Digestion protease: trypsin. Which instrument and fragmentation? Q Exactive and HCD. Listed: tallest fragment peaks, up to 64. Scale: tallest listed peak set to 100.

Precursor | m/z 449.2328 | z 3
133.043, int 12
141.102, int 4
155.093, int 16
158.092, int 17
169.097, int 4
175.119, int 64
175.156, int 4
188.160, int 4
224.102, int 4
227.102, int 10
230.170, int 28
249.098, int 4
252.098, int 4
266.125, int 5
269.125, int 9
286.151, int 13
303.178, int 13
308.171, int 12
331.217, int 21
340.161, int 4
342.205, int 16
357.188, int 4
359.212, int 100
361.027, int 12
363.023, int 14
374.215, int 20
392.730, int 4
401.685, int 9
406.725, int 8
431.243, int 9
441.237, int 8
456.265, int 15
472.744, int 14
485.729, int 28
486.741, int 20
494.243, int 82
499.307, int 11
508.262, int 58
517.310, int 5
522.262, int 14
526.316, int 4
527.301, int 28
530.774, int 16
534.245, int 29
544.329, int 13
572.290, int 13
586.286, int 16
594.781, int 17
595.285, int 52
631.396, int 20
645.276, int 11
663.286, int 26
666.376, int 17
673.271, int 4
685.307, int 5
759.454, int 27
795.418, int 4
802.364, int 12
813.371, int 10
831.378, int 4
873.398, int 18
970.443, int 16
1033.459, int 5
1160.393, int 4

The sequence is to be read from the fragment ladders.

Since the precursor at m/z 449.2328 has charge 3+, its neutral mass is 1344.677 Da.

For the y series, read from the C-terminus and start from water plus a proton (19.018):
y1 175.119: +156.101 = R
y2 303.178: +128.059 = Q
y3 374.215: +71.037 = A
y4 534.245: +160.030 = C(+57.02)
y5 663.286: +129.041 = E
MH+ exceeds the last y ion by 682.40, corresponding to a gap that this step does not resolve

In the b series, reading runs from the N-terminus and begins at a proton (1.007):
b1 359.212: +358.205 = E with the terminal +229.16
b2 456.265: +97.053 = P
b3 527.301: +71.036 = A

Across the two ladders, b 527.301 to the complement of y 663.286: 156.10 = R

Matched to (tmt)-EPAREC(cam)AQR, 1344.677 Da calc.

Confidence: near certain, 99%
Identified fragments:
175.119  y_1
303.178  y_2
374.215  y_3
534.245  y_4
663.286  y_5
494.243  y_8++
359.212  b_1
456.265  b_2
527.301  b_3
342.205  b_4++
406.725  b_5++
486.741  b_6++
522.262  b_7++
586.286  b_8++
158.092  y_1-NH3
286.151  y_2-NH3
357.188  y_3-NH3
645.276  y_5-H2O
802.364  y_6-NH3
401.685  y_6-NH3++
873.398  y_7-NH3
970.443  y_8-NH3
485.729  y_8-NH3++
666.376  b_4-NH3
795.418  b_5-NH3
331.217  a_1
499.307  a_3
141.102  PA-CO internal
169.097  PA internal
685.307  PAREC(cam)A internal
133.043  imm. C(cam)
230.170  intact tag